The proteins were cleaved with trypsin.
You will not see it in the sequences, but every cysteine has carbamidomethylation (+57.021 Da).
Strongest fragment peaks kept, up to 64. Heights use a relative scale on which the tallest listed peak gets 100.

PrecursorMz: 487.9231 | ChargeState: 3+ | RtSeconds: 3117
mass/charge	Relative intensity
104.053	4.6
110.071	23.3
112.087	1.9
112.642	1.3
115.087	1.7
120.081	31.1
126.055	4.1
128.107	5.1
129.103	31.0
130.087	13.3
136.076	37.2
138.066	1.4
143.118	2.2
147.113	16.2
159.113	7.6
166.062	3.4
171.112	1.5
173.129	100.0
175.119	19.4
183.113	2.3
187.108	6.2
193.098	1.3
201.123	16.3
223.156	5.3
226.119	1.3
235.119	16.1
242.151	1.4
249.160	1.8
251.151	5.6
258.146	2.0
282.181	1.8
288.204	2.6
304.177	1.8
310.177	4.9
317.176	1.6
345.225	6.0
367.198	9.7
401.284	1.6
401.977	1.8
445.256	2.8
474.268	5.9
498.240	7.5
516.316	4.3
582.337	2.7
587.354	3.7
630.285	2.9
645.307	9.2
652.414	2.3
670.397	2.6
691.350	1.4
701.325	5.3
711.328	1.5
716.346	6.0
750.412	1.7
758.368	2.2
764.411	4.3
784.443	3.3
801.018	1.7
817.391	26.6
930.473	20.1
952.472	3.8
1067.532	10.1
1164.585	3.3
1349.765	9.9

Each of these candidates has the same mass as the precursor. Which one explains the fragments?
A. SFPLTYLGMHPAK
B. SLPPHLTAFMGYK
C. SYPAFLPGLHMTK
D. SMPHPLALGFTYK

B, namely SLPPHLTAFMGYK.

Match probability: 0.99
Fragment ions:
* 173.129 = a2
* 136.076 = imm(Y)
* 120.081 = imm(F)
* 129.103 = y1-H2O
* 817.391 = y7
* 110.071 = imm(H)
* 930.473 = y8
* 201.123 = b2
* 147.113 = y1
* 235.119 = internal PH
* 130.087 = y1-NH3
* 1067.532 = y9
* 367.198 = y3
* 645.307 = y5
* 498.240 = y4
* 716.346 = y6
* 251.151 = internal HL
* 223.156 = internal HL-CO
* 310.177 = y2
* 104.053 = imm(M)
* 1164.585 = y10
* 445.256 = internal LPPH
* 183.113 = b2-H2O